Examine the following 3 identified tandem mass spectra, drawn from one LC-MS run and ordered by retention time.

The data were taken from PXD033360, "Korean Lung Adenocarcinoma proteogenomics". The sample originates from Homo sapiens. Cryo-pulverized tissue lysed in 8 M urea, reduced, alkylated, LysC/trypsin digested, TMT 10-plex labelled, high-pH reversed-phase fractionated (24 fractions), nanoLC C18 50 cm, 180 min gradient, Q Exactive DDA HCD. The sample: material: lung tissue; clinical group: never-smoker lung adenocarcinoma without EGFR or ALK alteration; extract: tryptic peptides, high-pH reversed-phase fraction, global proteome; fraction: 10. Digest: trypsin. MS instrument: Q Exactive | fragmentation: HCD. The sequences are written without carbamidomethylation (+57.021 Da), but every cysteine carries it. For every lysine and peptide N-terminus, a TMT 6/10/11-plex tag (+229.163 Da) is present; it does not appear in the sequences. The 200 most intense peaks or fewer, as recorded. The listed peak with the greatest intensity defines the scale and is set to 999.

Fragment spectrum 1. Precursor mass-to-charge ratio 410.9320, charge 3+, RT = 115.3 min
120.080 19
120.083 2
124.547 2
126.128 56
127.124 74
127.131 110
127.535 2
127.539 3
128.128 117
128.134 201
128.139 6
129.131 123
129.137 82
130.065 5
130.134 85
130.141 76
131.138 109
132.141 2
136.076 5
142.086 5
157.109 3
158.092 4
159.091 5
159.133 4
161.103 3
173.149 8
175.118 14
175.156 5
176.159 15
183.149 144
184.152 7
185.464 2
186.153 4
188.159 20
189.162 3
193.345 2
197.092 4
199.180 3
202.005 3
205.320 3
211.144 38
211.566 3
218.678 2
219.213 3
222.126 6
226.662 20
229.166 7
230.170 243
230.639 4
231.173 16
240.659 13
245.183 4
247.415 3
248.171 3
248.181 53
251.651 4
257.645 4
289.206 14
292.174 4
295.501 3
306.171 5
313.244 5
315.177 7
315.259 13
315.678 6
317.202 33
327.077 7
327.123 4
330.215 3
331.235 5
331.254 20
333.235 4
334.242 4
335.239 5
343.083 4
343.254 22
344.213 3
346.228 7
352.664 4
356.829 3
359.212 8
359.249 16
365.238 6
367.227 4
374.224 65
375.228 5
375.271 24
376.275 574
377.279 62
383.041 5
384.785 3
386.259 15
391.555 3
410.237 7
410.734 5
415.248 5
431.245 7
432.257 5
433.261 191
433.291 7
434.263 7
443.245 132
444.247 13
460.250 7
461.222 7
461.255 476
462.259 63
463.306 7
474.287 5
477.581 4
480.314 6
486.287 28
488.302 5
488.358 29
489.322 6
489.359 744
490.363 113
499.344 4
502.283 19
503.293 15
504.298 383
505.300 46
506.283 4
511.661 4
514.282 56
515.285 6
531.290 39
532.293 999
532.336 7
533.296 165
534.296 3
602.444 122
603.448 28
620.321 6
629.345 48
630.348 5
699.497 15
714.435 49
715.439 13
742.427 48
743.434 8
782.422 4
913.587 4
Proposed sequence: SGSAPILK (99%)
Annotation: y1 = 376.28; y2 = 489.36; y2²⁺ = 245.18; y3 = 602.44; y4 = 699.50; b1 = 317.20; b2 = 374.22; b3 = 461.26; b4 = 532.29; b5 = 629.35; b6 = 742.43; y1-NH3 = 359.25; b3-H2O = 443.25; b4-H2O = 514.28; a1 = 289.21; a2 = 346.23; a3 = 433.26; a4 = 504.30; a6 = 714.44; internal PI-CO = 183.15; internal PI = 211.14; cleaved tag = 230.17; reporter = 126.13; reporter = 127.12; reporter = 127.13; reporter = 128.13; reporter = 128.13; reporter = 128.14; reporter = 129.13; reporter = 129.14; reporter = 130.13; reporter = 130.14; reporter = 131.14; reporter+i = 132.14; internal PI-CO+i = 184.15; cleaved tag+i = 231.17; b2+i = 375.23; y1+i = 377.28; a3+i = 434.26; b3-H2O+i = 444.25; b3+i = 462.26; y2+i = 490.36; a4+i = 505.30; b4-H2O+i = 515.29; b4+i = 533.30; b4+2i = 534.30; y3+i = 603.45; b5+i = 630.35; a6+i = 715.44; b6+i = 743.43

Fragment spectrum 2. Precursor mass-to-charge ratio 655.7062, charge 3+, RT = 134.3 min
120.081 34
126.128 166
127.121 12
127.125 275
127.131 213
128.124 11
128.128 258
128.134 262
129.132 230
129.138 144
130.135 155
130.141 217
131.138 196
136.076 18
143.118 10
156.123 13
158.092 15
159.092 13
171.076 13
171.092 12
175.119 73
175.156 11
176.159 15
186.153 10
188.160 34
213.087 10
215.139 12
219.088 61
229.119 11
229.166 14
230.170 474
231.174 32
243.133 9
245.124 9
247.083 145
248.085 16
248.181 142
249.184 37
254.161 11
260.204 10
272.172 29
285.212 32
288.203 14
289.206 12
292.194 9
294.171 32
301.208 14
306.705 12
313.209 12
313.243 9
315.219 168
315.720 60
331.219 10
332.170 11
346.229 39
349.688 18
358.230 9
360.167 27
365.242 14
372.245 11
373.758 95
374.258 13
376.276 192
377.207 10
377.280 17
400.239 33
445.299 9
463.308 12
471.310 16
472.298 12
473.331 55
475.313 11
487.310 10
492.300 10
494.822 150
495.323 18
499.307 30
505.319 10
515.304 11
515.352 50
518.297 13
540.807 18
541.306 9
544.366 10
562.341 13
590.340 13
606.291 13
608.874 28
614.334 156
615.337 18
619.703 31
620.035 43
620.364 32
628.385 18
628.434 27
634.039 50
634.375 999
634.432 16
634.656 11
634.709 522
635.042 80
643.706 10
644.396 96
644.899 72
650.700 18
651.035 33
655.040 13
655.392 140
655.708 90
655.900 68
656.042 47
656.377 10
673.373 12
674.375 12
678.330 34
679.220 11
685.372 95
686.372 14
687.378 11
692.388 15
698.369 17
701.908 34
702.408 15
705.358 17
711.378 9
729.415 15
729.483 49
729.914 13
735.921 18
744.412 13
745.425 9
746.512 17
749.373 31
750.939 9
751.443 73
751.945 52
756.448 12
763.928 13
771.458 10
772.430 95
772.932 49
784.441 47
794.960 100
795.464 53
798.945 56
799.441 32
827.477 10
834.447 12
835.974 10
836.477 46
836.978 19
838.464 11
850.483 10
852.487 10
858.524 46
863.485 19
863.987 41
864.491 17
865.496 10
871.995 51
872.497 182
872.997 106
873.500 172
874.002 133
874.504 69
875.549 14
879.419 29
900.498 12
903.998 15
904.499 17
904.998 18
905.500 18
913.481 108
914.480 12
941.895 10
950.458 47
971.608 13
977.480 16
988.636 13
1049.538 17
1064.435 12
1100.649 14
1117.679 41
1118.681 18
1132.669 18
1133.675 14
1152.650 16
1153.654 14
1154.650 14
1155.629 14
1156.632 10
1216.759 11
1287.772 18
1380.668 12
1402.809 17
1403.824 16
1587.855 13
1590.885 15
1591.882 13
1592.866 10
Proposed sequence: M(+15.99)SVDAVEIETLRK (99%)
Annotation: y1 = 376.28; y4 = 746.51; y4²⁺ = 373.76; y5 = 875.55; y6 = 988.64; y6²⁺ = 494.82; y7 = 1117.68; y8²⁺ = 608.87; y9 = 1287.77; y9²⁺ = 644.40; y10 = 1402.81; y10²⁺ = 701.91; y11²⁺ = 751.44; y12²⁺ = 794.96; b1 = 377.21; b4 = 678.33; b5 = 749.37; b7 = 977.48; y2-NH3 = 515.35; y3-NH3 = 628.43; y4-NH3 = 729.48; y4-NH3²⁺ = 365.24; y5-NH3 = 858.52; y6-NH3 = 971.61; y7-NH3 = 1100.65; b2-CH4SO = 400.24; b3-CH4SO = 499.31; b4-CH4SO = 614.33; b5-CH4SO = 685.37; b6-CH4SO = 784.44; b7-CH4SO = 913.48; p-CH4SO³⁺ = 634.38; p³⁺ = 655.71; cleaved tag = 230.17; reporter = 126.13; reporter = 127.12; reporter = 127.13; reporter = 127.13; reporter = 128.12; reporter = 128.13; reporter = 128.13; reporter = 129.13; reporter = 129.14; reporter = 130.14; reporter = 130.14; reporter = 131.14; cleaved tag+i = 231.17; y4²⁺+i = 374.26; y1+i = 377.28; y6²⁺+i = 495.32; b4-CH4SO+i = 615.34; p-CH4SO³⁺+i = 634.71; p-CH4SO³⁺+2i = 635.04; y9²⁺+i = 644.90; p³⁺+i = 656.04; p³⁺+2i = 656.38; b5-CH4SO+i = 686.37; b5-CH4SO+2i = 687.38; y10²⁺+i = 702.41; y11²⁺+i = 751.95; y12²⁺+i = 795.46; b7-CH4SO+i = 914.48; y7+i = 1118.68; y10+i = 1403.82

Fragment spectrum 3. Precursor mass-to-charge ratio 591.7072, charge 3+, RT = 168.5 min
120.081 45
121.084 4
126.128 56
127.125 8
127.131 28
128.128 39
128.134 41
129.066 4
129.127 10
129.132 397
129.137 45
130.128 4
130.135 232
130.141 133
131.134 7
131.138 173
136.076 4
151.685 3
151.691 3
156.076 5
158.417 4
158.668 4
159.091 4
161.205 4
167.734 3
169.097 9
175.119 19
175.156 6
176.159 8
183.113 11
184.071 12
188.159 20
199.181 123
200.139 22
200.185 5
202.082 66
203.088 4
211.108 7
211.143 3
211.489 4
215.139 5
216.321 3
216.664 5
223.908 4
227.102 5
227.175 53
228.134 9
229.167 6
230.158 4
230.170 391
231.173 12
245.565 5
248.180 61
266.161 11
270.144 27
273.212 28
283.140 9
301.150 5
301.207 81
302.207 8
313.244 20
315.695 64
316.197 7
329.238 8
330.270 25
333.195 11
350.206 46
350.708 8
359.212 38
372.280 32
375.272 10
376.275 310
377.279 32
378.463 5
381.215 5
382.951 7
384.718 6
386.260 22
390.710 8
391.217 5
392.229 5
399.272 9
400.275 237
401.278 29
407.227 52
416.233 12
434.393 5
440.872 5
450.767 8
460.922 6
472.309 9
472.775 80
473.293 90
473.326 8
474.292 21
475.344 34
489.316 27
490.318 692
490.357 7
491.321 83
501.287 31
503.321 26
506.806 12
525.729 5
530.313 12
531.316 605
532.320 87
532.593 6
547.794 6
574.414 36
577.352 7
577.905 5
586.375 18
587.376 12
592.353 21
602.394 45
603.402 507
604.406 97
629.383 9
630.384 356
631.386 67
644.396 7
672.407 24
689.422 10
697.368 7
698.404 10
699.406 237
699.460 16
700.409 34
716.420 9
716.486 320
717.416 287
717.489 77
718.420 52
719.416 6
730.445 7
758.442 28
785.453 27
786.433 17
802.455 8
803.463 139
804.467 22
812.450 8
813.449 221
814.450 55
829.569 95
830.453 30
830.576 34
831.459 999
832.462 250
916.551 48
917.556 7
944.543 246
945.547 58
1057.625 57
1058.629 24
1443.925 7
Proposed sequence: AVMVSNILLINK (99%)
Annotation: y1 = 376.28; y2 = 490.32; y3 = 603.40; y3²⁺ = 302.21; y4 = 716.49; y5 = 829.57; b1 = 301.21; b2 = 400.28; b3 = 531.32; b4 = 630.38; b5 = 717.42; b6 = 831.46; b7 = 944.54; b8 = 1057.63; y2-H2O = 472.31; y2-NH3 = 473.29; y3-NH3 = 586.38; y4-NH3 = 699.46; b5-H2O = 699.41; b6-H2O = 813.45; a1 = 273.21; a2 = 372.28; a3 = 503.32; a4 = 602.39; a5 = 689.42; a6 = 803.46; a7 = 916.55; internal SN-H2O = 184.07; internal IL-CO = 199.18; internal NI-CO = 200.14; internal SN = 202.08; internal IL = 227.18; internal NI = 228.13; internal VSN-H2O = 283.14; internal VSN = 301.15; cleaved tag = 230.17; reporter = 126.13; reporter = 127.13; reporter = 127.13; reporter = 128.13; reporter = 128.13; reporter = 129.13; reporter = 129.13; reporter = 129.14; reporter = 130.13; reporter = 130.14; reporter = 130.14; reporter = 131.13; reporter = 131.14; internal IL-CO+i = 200.19; internal SN+i = 203.09; cleaved tag+i = 231.17; y1+i = 377.28; b2+i = 401.28; y2-NH3+i = 474.29; y2+i = 491.32; b3+i = 532.32; y3-NH3+i = 587.38; y3+i = 604.41; b4+i = 631.39; b5-H2O+i = 700.41; y4+i = 717.49; b5+i = 718.42; b5+2i = 719.42; a6+i = 804.47; b6-H2O+i = 814.45; y5+i = 830.58; b6+i = 832.46; a7+i = 917.56; b7+i = 945.55; b8+i = 1058.63